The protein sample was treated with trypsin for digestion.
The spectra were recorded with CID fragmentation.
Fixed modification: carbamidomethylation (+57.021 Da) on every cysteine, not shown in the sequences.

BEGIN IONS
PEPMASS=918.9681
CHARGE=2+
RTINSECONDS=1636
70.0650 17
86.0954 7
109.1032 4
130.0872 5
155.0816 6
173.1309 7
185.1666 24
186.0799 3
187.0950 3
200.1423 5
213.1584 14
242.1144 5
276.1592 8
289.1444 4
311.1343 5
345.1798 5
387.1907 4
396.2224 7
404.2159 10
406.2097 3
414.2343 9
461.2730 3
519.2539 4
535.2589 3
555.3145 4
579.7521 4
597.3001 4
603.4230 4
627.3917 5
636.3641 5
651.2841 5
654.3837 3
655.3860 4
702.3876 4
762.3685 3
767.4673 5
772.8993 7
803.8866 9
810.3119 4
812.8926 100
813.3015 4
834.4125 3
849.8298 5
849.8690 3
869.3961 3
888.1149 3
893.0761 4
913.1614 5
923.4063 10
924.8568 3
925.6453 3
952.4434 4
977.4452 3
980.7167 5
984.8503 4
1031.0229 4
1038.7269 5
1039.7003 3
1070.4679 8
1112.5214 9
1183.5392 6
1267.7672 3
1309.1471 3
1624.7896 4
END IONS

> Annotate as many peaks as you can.
276.1592 → y2
404.2159 → y3
535.2589 → y4
810.3119 → y6
923.4063 → y7
1070.4679 → y8
1183.5392 → y9
1624.7896 → y14
812.8926 → y14 2+
213.1584 → b2
654.3837 → b7
767.4673 → b8
130.0872 → y1-NH3
387.1907 → y3-NH3
803.8866 → y14-H2O 2+
636.3641 → b7-H2O
185.1666 → a2
155.0816 → int PG
242.1144 → int PGS
345.1798 → int GSSI
555.3145 → int PGSSIL
70.0650 → P immonium
86.0954 → L/I immonium

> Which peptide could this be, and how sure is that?
VLPGSSILFLCDMQEK (confident, 99%)

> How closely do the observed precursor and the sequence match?
The expected m/z is 918.9653, making the error +3.0 ppm.

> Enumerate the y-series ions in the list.
y2, y3, y4, y6, y7, y8, y9 and y14.